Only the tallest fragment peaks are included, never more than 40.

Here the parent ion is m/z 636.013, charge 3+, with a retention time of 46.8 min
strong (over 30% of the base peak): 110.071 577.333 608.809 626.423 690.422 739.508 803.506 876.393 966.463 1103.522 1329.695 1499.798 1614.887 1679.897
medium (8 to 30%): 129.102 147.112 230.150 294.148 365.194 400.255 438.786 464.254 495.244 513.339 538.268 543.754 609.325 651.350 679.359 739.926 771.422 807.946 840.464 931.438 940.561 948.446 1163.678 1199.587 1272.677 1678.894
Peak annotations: y1 +K (147.112) | y2 +M[Oxidation] (294.148) | y4 +GL (464.254) | y5 +L (577.333) | y6 +L (690.422) | y7 +L (803.506) | y8 +H (940.561) | y14²⁺ (771.422) | y15 +H (1678.894) | b3 +LNH (365.194) | b6 +SNI (679.359) | b9 +GTE (966.463) | b10 +H (1103.522) | b11²⁺ +L (608.809) | b12 +L (1329.695) | b14 +LG (1499.798) | y1-H2O (129.102) | y2-CH4SO (230.150) | y4-CH4SO (400.255) | y5-CH4SO (513.339) | y6-CH4SO (626.423) | y7-CH4SO (739.508) | y11-CH4SO (1163.678) | y15-CH4SO (1614.887) | b9-H2O (948.446) | b10-NH3²⁺ (543.754) | b11-NH3 (1199.587) | imm H (110.071) | y15+i (1679.897)
Proposed peptides:
1) LNHSNIGTEHLLLGLM[Oxidation]K, probability 99%
Mods: oxidation on M16
Chemical formula: C83H140N24O25S
Theoretical neutral mass: 1905.0142 Da
Explained intensity: 82%
Protein: ATP-dependent Clp protease ATP-binding subunit ClpC (clpC, Q99W78)
Protein positions: 24-40
Taxon: Staphylococcus aureus
Observed mass: 1905.017 Da

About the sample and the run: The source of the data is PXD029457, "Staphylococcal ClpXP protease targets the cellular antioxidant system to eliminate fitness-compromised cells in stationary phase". The biological source of the sample is Staphylococcus aureus. Digestion: trypsin. Which instrument? Orbitrap Fusion Lumos.